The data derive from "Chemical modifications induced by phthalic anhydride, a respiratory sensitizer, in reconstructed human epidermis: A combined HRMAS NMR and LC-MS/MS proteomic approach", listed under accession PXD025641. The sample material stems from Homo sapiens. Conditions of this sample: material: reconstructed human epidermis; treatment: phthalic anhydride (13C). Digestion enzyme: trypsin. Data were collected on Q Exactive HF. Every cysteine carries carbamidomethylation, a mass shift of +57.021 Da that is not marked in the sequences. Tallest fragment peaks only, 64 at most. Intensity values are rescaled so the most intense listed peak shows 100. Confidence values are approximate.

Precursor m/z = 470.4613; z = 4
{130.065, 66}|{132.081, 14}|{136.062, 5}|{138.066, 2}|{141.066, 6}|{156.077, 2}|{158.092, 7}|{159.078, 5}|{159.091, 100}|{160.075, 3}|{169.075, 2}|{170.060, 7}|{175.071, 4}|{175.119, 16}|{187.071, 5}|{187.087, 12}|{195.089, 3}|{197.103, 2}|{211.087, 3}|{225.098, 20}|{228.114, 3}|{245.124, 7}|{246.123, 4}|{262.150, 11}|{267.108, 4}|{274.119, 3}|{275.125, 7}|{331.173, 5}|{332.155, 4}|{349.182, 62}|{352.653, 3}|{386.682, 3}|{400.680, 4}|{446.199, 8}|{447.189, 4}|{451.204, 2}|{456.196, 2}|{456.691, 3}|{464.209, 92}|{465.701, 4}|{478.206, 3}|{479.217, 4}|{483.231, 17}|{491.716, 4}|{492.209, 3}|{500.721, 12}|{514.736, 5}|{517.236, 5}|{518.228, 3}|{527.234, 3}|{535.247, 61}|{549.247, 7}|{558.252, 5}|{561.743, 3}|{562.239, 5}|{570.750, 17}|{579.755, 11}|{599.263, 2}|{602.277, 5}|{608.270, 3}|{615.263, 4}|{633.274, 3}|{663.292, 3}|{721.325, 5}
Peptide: HSGSR[Deamidated]HHEAASWADSSR
Estimated confidence: 0.65
Peak labels: internal-AS-H2O = 141.066 | y1-NH3 = 158.092 | internal-AS = 159.078 | immonium W = 159.091 | internal-SS = 175.071 | y1 = 175.119 | internal-AD = 187.071 | a2 = 197.103 | b2 = 225.098 | y2-NH3 = 245.124 | internal-SW-CO = 246.123 | y2 = 262.150 | internal-HE = 267.108 | internal-SW = 274.119 | internal-HH = 275.125 | y3-H2O = 331.173 | b6++ = 332.155 | y3 = 349.182 | y6-NH3++ = 352.653 | b7++ = 400.680 | y4-H2O = 446.199 | b8-H2O++ = 456.196 | b8-NH3++ = 456.691 | y4 = 464.209 | b9-H2O++ = 491.716 | b9-NH3++ = 492.209 | b9++ = 500.721 | y5-H2O = 517.236 | b10-H2O++ = 527.234 | y5 = 535.247 | b11-H2O++ = 570.750 | b11++ = 579.755 | b6 = 663.292 | y6 = 721.325